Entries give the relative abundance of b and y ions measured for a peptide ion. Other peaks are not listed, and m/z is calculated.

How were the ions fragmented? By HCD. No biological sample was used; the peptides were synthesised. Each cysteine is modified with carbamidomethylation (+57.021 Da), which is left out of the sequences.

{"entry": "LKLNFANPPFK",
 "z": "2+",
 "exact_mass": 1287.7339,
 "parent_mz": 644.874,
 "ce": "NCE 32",
 "m_z": [147.113, 242.186, 294.181, 355.270, 391.234, 488.287, 588.332, 602.330, 673.367, 801.462, 820.435, 934.478, 1047.562],
 "intensity": [0.13, 0.27, 0.05, 0.12, 0.12, 1.00, 0.29, 0.13, 0.12, 0.09, 0.17, 0.41, 0.61],
 "assignment": ["y1", "b2", "y2", "b3", "y3", "y4", "y10^2", "y5", "y6", "b7", "y7", "y8", "y9"]}

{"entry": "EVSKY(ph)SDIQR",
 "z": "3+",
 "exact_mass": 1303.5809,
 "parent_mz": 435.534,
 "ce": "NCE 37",
 "m_z": [175.119, 208.634, 229.118, 303.178, 316.150, 344.141, 416.262, 495.226, 531.289, 538.742, 618.321, 687.275, 774.307, 861.350, 1076.477],
 "intensity": [0.69, 0.03, 0.03, 0.97, 0.01, 0.02, 1.00, 0.23, 0.40, 0.20, 0.42, 0.02, 0.02, 0.61, 0.01],
 "assignment": ["y1", "y3^2", "b2", "y2", "b3", "b5^2", "y3", "y7^2", "y4", "y8^2", "y5", "b5", "b6", "y6", "y8"]}

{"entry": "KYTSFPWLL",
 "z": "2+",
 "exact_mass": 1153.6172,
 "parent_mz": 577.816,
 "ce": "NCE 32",
 "m_z": [132.102, 245.186, 292.166, 362.687, 393.213, 455.727, 480.245, 528.318, 627.314, 724.366, 910.446, 1023.530],
 "intensity": [0.35, 0.38, 0.03, 0.06, 0.08, 0.03, 0.04, 0.08, 0.66, 0.30, 1.00, 0.19],
 "assignment": ["y1", "y2", "b2", "b6^2", "b3", "b7^2", "b4", "y4", "b5", "b6", "b7", "b8"]}

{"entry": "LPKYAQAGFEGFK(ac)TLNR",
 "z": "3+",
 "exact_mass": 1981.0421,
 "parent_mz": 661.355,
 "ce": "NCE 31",
 "m_z": [175.119, 211.144, 289.162, 337.203, 339.239, 402.246, 410.737, 415.232, 439.248, 503.294, 553.287, 573.340, 673.399, 701.398, 772.435, 820.468, 829.457, 877.489, 886.460, 934.986, 976.525, 1006.532, 1105.568, 1153.600, 1162.589, 1210.621, 1281.659, 1309.658],
 "intensity": [0.13, 0.06, 0.19, 0.15, 0.02, 0.27, 0.10, 0.04, 0.06, 0.84, 0.02, 0.04, 0.62, 0.12, 0.10, 0.23, 0.27, 1.00, 0.05, 0.06, 0.13, 0.40, 0.07, 0.08, 0.05, 0.11, 0.02, 0.05],
 "assignment": ["y1", "b2", "y2", "y5^2", "b3", "y3", "y6^2", "b8^2", "y7^2", "y4", "b10^2", "b5", "y5", "b6", "b7", "y6", "b8", "y7", "y15^2", "y16^2", "b9", "y8", "b10", "y9", "b11", "y10", "y11", "b12"]}

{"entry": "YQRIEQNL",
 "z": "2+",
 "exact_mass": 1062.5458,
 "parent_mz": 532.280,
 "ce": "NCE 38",
 "m_z": [132.102, 246.145, 281.161, 292.129, 345.682, 374.203, 409.711, 448.230, 561.314, 690.357, 772.431, 818.416, 900.490, 932.458],
 "intensity": [0.22, 0.11, 0.01, 0.15, 0.06, 0.02, 0.06, 0.58, 0.18, 1.00, 0.23, 0.55, 0.08, 0.28],
 "assignment": ["y1", "y2", "b4^2", "b2", "b5^2", "y3", "b6^2", "b3", "b4", "b5", "y6", "b6", "y7", "b7"]}

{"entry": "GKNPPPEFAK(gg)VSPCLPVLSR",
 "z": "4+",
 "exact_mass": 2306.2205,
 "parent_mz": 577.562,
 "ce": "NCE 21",
 "m_z": [175.119, 186.124, 286.182, 296.166, 300.167, 342.724, 360.687, 375.235, 397.219, 434.222, 469.740, 471.266, 474.303, 494.272, 541.936, 564.316, 571.356, 579.631, 590.809, 611.982, 640.343, 683.859, 685.385, 708.042, 720.367, 720.903, 732.386, 794.437, 812.401, 868.943, 941.524],
 "intensity": [0.01, 0.03, 0.47, 0.03, 0.05, 0.02, 0.04, 0.07, 0.02, 0.04, 0.02, 0.08, 0.06, 0.05, 0.06, 0.04, 1.00, 0.02, 0.06, 0.02, 0.05, 0.06, 0.04, 0.02, 0.09, 0.07, 0.05, 0.09, 0.41, 0.32, 0.03],
 "assignment": ["y1", "b2", "y5^2", "b6^2", "b3", "y6^2", "b7^2", "y3", "b4", "b8^2", "b9^2", "y8^2", "y4", "b5", "b14^3", "y10^2", "y5", "b15^3", "b10^2", "b16^3", "b11^2", "b12^2", "y11^2", "y18^3", "b7", "y12^2", "b13^2", "y13^2", "b14^2", "b15^2", "y8"]}

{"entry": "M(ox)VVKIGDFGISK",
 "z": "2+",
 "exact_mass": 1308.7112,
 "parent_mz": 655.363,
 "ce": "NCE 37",
 "m_z": [147.113, 234.145, 247.111, 346.180, 347.229, 404.250, 474.274, 482.252, 482.777, 532.311, 551.319, 581.845, 587.359, 644.380, 666.346, 723.367, 759.407, 836.451, 963.497, 964.546, 1063.615, 1162.683],
 "intensity": [0.34, 1.00, 0.73, 0.56, 0.11, 0.19, 0.06, 0.01, 0.12, 0.04, 0.53, 0.02, 0.09, 0.03, 0.09, 0.53, 0.07, 0.55, 0.09, 0.43, 0.29, 0.03],
 "assignment": ["y1", "y2", "b2", "b3", "y3", "y4", "b4", "b9^2", "y9^2", "y10^2", "y5", "y11^2", "b5", "b6", "y6", "y7", "b7", "y8", "b9", "y9", "y10", "y11"]}

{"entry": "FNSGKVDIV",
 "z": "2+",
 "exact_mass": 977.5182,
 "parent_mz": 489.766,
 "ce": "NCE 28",
 "m_z": [118.086, 231.170, 262.119, 349.151, 359.211, 374.685, 406.172, 416.232, 534.267, 573.361, 630.382, 633.336, 717.414, 748.362, 831.457, 861.446],
 "intensity": [0.70, 0.14, 0.66, 0.07, 0.01, 0.12, 0.02, 0.02, 0.04, 0.07, 0.24, 0.08, 1.00, 0.70, 0.46, 0.36],
 "assignment": ["y1", "y2", "b2", "b3", "y7^2", "b7^2", "b4", "y8^2", "b5", "y5", "y6", "b6", "y7", "b7", "y8", "b8"]}

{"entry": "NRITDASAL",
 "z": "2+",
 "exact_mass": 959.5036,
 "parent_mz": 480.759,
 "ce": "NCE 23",
 "m_z": [132.102, 203.139, 271.151, 290.171, 336.177, 379.693, 384.235, 415.212, 485.283, 600.310, 671.347, 758.379, 829.416],
 "intensity": [0.51, 0.37, 0.02, 0.06, 0.04, 0.14, 0.02, 0.11, 0.04, 0.09, 0.23, 0.71, 1.00],
 "assignment": ["y1", "y2", "b2", "y3", "b6^2", "b7^2", "b3", "b8^2", "b4", "b5", "b6", "b7", "b8"]}

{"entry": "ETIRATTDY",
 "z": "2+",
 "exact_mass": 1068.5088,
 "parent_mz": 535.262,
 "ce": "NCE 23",
 "m_z": [182.081, 231.098, 297.108, 398.156, 444.725, 470.740, 499.203, 500.283, 570.241, 571.320, 672.367, 726.342, 773.415, 839.426, 888.442, 940.473],
 "intensity": [1.00, 0.07, 0.65, 0.20, 0.09, 0.01, 0.04, 0.06, 0.04, 0.06, 0.20, 0.15, 0.34, 0.20, 0.94, 0.03],
 "assignment": ["y1", "b2", "y2", "y3", "b8^2", "y8^2", "y4", "b4", "y5", "b5", "b6", "y6", "b7", "y7", "b8", "y8"]}

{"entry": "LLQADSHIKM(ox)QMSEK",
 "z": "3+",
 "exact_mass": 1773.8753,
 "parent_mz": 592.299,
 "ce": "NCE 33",
 "m_z": [147.113, 227.175, 276.155, 355.234, 363.187, 449.212, 505.754, 574.284, 617.800, 622.286, 675.313, 710.832, 765.389, 769.322, 774.861, 814.892, 831.403, 897.417, 1010.501, 1147.560, 1234.592, 1349.619],
 "intensity": [0.11, 0.34, 0.04, 0.07, 0.10, 0.03, 0.03, 0.10, 0.28, 0.02, 0.17, 0.73, 0.03, 0.11, 1.00, 0.01, 0.38, 0.19, 0.09, 0.02, 0.03, 0.01],
 "assignment": ["y1", "b2", "y2", "b3", "y3", "y7^2", "y8^2", "y9^2", "y10^2", "y5", "y11^2", "y12^2", "b7", "y6", "y13^2", "b14^2", "y14^2", "y7", "y8", "y9", "y10", "y11"]}

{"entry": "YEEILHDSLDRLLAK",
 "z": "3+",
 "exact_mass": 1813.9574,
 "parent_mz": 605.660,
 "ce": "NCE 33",
 "m_z": [147.113, 218.150, 293.113, 300.713, 331.234, 422.156, 444.318, 458.285, 515.798, 535.240, 584.328, 600.419, 640.870, 686.331, 697.412, 715.446, 742.873, 761.933, 799.415, 826.454, 828.530, 834.933, 900.410, 915.562, 1030.589, 1167.648, 1215.553, 1280.732],
 "intensity": [0.18, 0.18, 0.62, 0.03, 0.04, 0.30, 0.02, 0.09, 0.08, 0.06, 0.77, 0.12, 0.63, 0.05, 0.37, 0.07, 0.08, 1.00, 0.06, 0.62, 0.05, 0.06, 0.02, 0.23, 0.36, 0.16, 0.01, 0.05],
 "assignment": ["y1", "y2", "b2", "y5^2", "y3", "b3", "y4", "y8^2", "y9^2", "b4", "y10^2", "y5", "y11^2", "b11^2", "y12^2", "y6", "b12^2", "y13^2", "b13^2", "y14^2", "y7", "b14^2", "b7", "y8", "y9", "y10", "b10", "y11"]}

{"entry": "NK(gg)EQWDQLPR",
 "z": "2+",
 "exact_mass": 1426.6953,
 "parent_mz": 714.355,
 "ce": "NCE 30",
 "m_z": [175.119, 272.172, 357.188, 385.256, 486.231, 513.314, 614.289, 628.341, 657.333, 800.369, 814.421, 915.396, 942.479, 1043.454, 1071.522, 1156.538],
 "intensity": [0.07, 0.63, 0.42, 0.17, 0.24, 0.33, 0.06, 0.33, 0.31, 0.06, 0.52, 0.04, 0.56, 0.03, 1.00, 0.06],
 "assignment": ["y1", "y2", "b2", "y3", "b3", "y4", "b4", "y5", "y9^2", "b5", "y6", "b6", "y7", "b7", "y8", "b8"]}

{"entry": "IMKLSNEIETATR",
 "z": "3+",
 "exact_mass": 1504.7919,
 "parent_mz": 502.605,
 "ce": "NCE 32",
 "m_z": [175.119, 224.629, 245.132, 276.167, 347.204, 373.227, 408.718, 410.214, 448.251, 486.311, 573.343, 577.294, 631.341, 687.386, 690.378, 696.861, 816.428, 819.421, 1020.496, 1133.580],
 "intensity": [0.10, 0.01, 0.05, 0.08, 0.14, 0.05, 0.06, 0.01, 0.49, 0.03, 0.08, 1.00, 0.17, 0.03, 0.18, 0.09, 0.31, 0.07, 0.10, 0.07],
 "assignment": ["y1", "y4^2", "b2", "y2", "y3", "b3", "b7^2", "y7^2", "y4", "b4", "b5", "y5", "y11^2", "b6", "y6", "y12^2", "b7", "y7", "y9", "y10"]}